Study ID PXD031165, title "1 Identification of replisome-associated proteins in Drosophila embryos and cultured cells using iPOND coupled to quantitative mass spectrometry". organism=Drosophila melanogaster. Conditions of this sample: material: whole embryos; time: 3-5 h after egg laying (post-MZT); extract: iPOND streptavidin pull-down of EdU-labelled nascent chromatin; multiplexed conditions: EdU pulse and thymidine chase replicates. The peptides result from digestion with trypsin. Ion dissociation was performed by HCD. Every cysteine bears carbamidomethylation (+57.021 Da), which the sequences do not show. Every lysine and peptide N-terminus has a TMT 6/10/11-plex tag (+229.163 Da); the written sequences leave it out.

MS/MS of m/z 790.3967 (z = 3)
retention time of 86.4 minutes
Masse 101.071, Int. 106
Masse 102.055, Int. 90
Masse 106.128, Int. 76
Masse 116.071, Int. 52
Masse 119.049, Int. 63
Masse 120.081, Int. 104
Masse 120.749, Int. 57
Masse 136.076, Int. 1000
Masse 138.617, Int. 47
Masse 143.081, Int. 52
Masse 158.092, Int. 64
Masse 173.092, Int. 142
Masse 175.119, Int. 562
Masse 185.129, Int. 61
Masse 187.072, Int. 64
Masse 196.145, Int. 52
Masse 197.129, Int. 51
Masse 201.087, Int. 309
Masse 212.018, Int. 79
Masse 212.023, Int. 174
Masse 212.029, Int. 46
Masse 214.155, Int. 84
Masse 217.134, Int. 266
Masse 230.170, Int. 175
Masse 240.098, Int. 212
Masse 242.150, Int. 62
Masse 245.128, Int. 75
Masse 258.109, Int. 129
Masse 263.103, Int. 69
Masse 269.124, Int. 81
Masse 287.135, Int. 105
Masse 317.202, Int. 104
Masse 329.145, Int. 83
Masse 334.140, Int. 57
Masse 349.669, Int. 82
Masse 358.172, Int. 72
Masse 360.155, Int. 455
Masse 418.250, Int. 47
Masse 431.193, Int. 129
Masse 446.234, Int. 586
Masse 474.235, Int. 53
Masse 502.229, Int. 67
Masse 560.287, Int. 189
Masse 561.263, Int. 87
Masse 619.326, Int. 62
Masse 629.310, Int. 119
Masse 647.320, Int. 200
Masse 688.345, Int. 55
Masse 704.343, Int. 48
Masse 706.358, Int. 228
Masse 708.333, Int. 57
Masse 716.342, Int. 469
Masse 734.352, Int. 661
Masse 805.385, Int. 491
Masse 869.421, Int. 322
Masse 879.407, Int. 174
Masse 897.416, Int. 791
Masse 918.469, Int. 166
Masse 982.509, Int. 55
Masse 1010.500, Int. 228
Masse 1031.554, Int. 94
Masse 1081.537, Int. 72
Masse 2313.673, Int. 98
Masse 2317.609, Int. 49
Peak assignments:
mz,ion
175.119,y1 +R
446.234,y4 +AAE
561.263,y5 +D
708.333,y6 +F
805.385,y7 +P
918.469,y8 +L
1031.554,y9 +L
317.202,b1 +S
560.287,b3 +EN
647.320,b4 +S
734.352,b5 +S
897.416,b6 +Y
1010.500,b7 +L
1081.537,b8 +A
158.092,y1-NH3
287.135,y2-NH3
358.172,y3-NH3
629.310,b4-H2O
716.342,b5-H2O
879.407,b6-H2O
418.250,a2
619.326,a4
706.358,a5
869.421,a6
982.509,a7
143.081,internal-AA
173.092,internal-AE-CO
185.129,internal-LA
187.072,internal-DA
201.087,internal-AE
214.155,internal-QL-CO
217.134,internal-PF-CO
240.098,internal-EQ-H2O
242.150,internal-QL
245.128,internal-PF
258.109,internal-EQ
263.103,internal-FD
329.145,internal-AEQ
334.140,internal-FDA
360.155,internal-PFD
431.193,internal-PFDA
502.229,internal-PFDAA
101.071,imm(Q)
102.055,imm(E)
120.081,imm(F)
136.076,imm(Y)
230.170,whole tag
Call: SENSSYLAEQLLPFDAAER
Confidence: 99%
Modified residues: only the fixed ones
Mass error: -2.8 ppm
Matched intensity: 89%
From protein: DNA polymerase epsilon subunit 2 (PolE2, Q9VRQ7)
Taxon: Drosophila melanogaster
Neutral mass: 2368.168 Da
Stretches of unproven order: E2-N3, E9-Q10, A16-E18